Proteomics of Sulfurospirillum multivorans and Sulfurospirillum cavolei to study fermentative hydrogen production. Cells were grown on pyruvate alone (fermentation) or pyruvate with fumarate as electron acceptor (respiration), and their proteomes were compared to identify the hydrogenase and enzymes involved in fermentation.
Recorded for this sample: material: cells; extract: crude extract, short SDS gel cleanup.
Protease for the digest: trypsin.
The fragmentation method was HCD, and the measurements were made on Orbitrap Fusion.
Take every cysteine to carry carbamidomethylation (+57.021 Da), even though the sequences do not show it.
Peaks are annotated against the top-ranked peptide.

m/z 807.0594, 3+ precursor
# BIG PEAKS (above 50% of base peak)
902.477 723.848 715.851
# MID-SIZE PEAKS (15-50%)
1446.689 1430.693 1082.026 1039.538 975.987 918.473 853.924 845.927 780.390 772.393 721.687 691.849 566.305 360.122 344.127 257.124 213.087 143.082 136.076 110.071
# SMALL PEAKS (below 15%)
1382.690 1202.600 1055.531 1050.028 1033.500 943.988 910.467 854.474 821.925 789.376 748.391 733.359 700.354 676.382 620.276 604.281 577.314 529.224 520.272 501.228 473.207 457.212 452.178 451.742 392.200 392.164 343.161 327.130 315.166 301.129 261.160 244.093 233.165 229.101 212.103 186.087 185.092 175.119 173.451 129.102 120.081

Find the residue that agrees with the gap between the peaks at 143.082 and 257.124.
The spacing comes out at 114.042. That corresponds to asparagine (N), residue mass 114.043.

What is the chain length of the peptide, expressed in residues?
Residue count: 21.

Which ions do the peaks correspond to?
- 175.119: y1+ +R
- 577.314: y5+
- 676.382: y6+ +V
- 902.477: y8+ +PE
- 451.742: y8++
- 1039.538: y9+ +H
- 520.272: y9++
- 1202.600: y10+ +Y
- 1446.689: y12+ +PM[Oxidation]
- 723.848: y12++
- 780.390: y13++ +L
- 853.924: y14++ +F
- 910.467: y15++ +L
- 975.987: y16++ +M
- 1033.500: y17++ +D
- 1082.026: y18++ +P
- 721.687: y18+++
- 143.082: b2+ +AA
- 257.124: b3+ +N
- 1382.690: y12-CH4SO+
- 691.849: y12-CH4SO++
- 748.391: y13-CH4SO++
- 821.925: y14-CH4SO++
- 943.988: y16-CH4SO++
- 1050.028: y18-CH4SO++
- 452.178: b5-NH3+
- 185.092: int(PD-CO)
- 186.087: int(AN)
- 212.103: int(NP)
- 213.087: int(PD)
- 233.165: int(LF-CO)
- 261.160: int(LF)
- 301.129: int(YH)
- 327.130: int(NPD)
- 344.127: int(PDM)
- 392.200: int(MLF)
- 457.212: int(PDML)
- 604.281: int(PDMLF)
- 110.071: Imm-H
- 120.081: Imm-F
- 136.076: Imm-Y

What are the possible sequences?
AANPDMLFLPM[Oxidation]YHPEVSMIAR - strong